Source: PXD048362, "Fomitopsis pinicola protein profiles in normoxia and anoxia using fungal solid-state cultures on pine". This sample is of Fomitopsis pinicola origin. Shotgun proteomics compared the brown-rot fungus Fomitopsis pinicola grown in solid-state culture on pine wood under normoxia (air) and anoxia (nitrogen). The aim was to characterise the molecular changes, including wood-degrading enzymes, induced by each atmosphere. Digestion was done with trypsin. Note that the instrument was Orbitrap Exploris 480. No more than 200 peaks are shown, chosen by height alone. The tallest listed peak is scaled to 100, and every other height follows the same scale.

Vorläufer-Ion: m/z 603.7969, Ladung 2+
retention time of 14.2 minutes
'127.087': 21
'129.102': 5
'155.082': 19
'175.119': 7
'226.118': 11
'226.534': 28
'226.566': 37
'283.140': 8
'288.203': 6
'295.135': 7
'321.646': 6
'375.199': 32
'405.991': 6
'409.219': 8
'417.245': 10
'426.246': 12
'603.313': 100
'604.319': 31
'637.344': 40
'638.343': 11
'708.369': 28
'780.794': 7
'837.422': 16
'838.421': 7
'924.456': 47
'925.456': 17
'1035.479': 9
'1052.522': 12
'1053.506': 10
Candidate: GPQSEAPNPGPR (prob. 0.99)
Modifications: none; Monoisotopic mass: 1205.5789 Da; Mass error: +0.3 ppm; Share of listed intensity explained: 44%; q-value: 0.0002; Measured neutral mass: 1205.579 Da; Stretches of unproven order: G1-P2, E5-A6, P7-N8, P9-P11
Interpreted peaks: 924.46 y9 | 637.34 y6 | 127.09 a2 | 155.08 b2 | 925.46 y9 13C | 837.42 y8 | 426.25 y4 | 1052.52 y10 | 226.12 PQ internal | 638.34 y6 13C | 1035.48 y10-NH3 | 409.22 y4-NH3 | 283.14 b3 | 838.42 y8 13C | 175.12 y1